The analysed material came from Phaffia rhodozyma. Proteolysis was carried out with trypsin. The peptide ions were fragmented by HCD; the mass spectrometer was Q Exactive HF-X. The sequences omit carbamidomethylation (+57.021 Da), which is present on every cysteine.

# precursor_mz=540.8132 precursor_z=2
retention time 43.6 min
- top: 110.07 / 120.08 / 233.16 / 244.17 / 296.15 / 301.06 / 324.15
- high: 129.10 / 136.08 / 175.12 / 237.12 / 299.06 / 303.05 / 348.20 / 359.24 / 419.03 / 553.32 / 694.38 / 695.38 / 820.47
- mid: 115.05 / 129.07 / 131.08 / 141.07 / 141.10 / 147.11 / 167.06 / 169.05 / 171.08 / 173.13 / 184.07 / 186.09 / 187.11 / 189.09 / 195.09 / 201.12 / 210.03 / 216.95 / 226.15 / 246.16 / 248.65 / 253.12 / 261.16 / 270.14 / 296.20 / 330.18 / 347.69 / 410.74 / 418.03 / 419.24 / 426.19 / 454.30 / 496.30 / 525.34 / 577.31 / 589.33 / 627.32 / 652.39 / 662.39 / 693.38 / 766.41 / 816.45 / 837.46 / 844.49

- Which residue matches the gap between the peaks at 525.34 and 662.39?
  The peaks are 137.05 apart, matching histidine (H) with residue mass 137.06.

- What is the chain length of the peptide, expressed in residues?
  It contains 10 residues.

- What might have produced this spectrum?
  FLSAHAPLPK
Estimated probability: 0.99
Alternative assignments: none

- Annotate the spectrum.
  y1 = 147.11 | y2 = 244.17 | y4 = 454.30 | y5 = 525.34 | y6 = 662.39 | y8 = 820.47 | y8++ = 410.74 | b2 = 261.16 | b3 = 348.20 | b6 = 627.32 | b8 = 837.46 | y1-H2O = 129.10 | y2-H2O = 226.15 | b3-H2O = 330.18 | a2 = 233.16 | internal HAPL = 419.24 | H immonium = 110.07 | F immonium = 120.08

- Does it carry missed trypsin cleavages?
  No.

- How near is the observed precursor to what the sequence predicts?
  Expected m/z 540.8137; deviation -0.8 ppm.

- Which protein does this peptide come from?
  Nuclear pore complex protein Nup153 (A0A0F7STS7), residues 114 to 123.

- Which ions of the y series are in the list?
  y1, y2, y4, y5, y6 and y8.